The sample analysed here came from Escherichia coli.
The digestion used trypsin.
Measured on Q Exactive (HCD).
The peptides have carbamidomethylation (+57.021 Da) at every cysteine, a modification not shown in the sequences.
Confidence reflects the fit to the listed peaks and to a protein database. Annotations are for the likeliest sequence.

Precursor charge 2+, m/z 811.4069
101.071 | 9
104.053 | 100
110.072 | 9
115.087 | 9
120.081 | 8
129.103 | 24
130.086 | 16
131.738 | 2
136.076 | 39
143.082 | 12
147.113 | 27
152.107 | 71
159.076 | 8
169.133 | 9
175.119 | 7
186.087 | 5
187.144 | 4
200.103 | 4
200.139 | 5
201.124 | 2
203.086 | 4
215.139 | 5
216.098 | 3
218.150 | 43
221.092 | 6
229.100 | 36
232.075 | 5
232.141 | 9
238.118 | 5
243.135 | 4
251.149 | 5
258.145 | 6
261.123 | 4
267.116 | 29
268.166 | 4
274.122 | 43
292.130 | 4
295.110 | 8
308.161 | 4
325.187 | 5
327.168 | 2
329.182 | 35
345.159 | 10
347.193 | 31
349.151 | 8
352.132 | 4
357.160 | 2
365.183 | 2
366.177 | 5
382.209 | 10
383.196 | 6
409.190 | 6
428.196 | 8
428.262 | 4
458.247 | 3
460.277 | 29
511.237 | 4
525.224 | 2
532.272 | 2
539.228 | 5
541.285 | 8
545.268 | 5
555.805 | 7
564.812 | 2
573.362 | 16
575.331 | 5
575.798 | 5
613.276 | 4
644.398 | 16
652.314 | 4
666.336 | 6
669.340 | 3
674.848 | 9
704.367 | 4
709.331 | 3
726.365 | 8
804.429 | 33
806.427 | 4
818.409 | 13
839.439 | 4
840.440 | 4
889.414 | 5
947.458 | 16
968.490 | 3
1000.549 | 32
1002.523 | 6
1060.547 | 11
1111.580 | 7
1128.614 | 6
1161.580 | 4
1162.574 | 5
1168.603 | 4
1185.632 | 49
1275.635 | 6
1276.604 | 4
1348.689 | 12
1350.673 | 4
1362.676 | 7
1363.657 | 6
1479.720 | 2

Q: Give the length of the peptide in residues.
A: A total of 14 residues.

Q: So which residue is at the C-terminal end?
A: Lysine, i.e. K.

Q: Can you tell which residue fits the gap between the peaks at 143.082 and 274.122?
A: Observed 131.040, residue mass 131.040, matched to methionine (M).

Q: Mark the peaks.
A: 147.113 y1 +K; 218.150 y2 +A; 347.193 y3 +E; 460.277 y4 +I; 573.362 y5 +L; 644.398 y6 +A; 804.429 y7 +C; 1000.549 y8 +K(+68.03); 1128.614 y9 +Q; 564.812 y9++; 1185.632 y10 +G; 1348.689 y11 +Y; 674.848 y11++; 143.082 b2 +AA; 274.122 b3 +M; 1275.635 b11; 129.103 y1-H2O; 130.086 y1-NH3; 200.139 y2-H2O; 201.124 y2-NH3; 329.182 y3-H2O; 1111.580 y9-NH3; 555.805 y9-H2O++; 1168.603 y10-NH3; 666.336 y11-NH3++; 115.087 a2; 186.087 int(GQ); 203.086 int(AM); 215.139 int(IE-CO); 221.092 int(YG); 232.075 int(CA); 243.135 int(IE); 267.116 int(MY-CO); 295.110 int(MY); 325.187 int(QK(+68.03)); 345.159 int(CAL); 349.151 int(YGQ); 352.132 int(MYG); 357.160 int(K(+68.03)C); 382.209 int(GQK(+68.03)); 428.196 int(K(+68.03)CA); 458.247 int(CALI); 545.268 int(YGQK(+68.03)); 101.071 Imm-Q; 104.053 Imm-M; 136.076 Imm-Y

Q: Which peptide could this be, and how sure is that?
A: AAMYGQK(+68.03)CALIEAK (99%)

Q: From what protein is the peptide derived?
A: Glutathione reductase (gor, P06715), residues 23 to 36.

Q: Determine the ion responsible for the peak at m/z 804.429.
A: That's y7 at m/z 804.429, in other words the last 7 residues (CALIEAK), charge 1+.

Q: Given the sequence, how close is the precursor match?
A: By calculation the m/z is 811.4075, which means an error of -0.7 ppm.